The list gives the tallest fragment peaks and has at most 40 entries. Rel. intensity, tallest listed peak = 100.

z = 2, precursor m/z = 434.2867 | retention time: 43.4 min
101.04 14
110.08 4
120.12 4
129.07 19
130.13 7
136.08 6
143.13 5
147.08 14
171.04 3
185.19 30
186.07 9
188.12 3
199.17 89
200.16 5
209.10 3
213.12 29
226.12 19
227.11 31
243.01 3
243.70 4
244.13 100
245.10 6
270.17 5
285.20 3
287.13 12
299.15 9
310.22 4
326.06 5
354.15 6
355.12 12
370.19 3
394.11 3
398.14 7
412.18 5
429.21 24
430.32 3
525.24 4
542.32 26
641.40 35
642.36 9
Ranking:
1) IIKTAPPK (confidence 90%)
Modifications: none | Formula: C41H74N10O10 | Mass error: -0.1 ppm | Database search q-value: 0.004 | Observed mass: 866.559 Da | Termini: one end was not made by the enzyme | Order taken from the database: A5-P6
Fragment annotation: 147.08 -> y1, 244.13 -> y2, 412.18 -> y4, 641.40 -> y6, 227.11 -> b2, 355.12 -> b3, 129.07 -> y1-H2O, 226.12 -> y2-H2O, 209.10 -> b2-H2O, 199.17 -> a2, 642.36 -> y6+i

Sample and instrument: Enzyme used for proteolysis: trypsin. The fragments were produced by HCD. Fragments were measured at unit resolution, so match them within 0.5 m/z.